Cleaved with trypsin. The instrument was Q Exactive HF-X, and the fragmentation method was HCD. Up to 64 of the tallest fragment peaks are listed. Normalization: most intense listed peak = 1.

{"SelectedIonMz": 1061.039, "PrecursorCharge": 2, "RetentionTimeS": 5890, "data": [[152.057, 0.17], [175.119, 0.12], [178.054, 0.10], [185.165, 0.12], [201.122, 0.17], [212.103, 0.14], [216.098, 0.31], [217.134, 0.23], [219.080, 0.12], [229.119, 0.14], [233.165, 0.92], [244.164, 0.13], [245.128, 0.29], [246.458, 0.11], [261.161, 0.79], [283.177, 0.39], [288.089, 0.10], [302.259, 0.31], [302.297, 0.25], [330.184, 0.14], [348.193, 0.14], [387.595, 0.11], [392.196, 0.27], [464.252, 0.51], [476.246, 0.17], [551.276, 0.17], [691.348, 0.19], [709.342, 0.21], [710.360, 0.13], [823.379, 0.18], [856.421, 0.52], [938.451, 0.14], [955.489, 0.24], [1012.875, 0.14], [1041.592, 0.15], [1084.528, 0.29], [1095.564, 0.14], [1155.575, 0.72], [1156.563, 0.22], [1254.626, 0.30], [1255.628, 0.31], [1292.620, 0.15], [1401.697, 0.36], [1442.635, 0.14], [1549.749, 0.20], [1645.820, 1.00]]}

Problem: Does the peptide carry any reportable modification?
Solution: Modifications to report: none.

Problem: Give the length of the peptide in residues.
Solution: Residues: 19.

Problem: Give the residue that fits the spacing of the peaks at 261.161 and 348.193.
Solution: They sit 87.032 apart, and that matches serine (S) (residue mass 87.032).

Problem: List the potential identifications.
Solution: FLSQPFFVAEVFTGSPGKY
Estimated probability: 99%

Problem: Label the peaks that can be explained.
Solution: y(15) (1645.82), a(2) (233.17), b(2) (261.16), y(11) (1155.58), y(8) (856.42), y(4) (464.25), internal PGK (283.18), y(13) (1401.70), y(12) isotope (1255.63), internal SQ (216.10), y(12) (1254.63), y(10) (1084.53), internal PF (245.13), internal PFF (392.20), y(9) (955.49), internal PF-CO (217.13), y(7) (709.34), y(7)-H2O (691.35), y(5) (551.28), internal LS (201.12), b(4) (476.25), b(3) (348.19), internal EV (229.12), y(9)-NH3 (938.45), b(3)-H2O (330.18)

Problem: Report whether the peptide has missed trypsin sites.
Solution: 1 missed, following K18.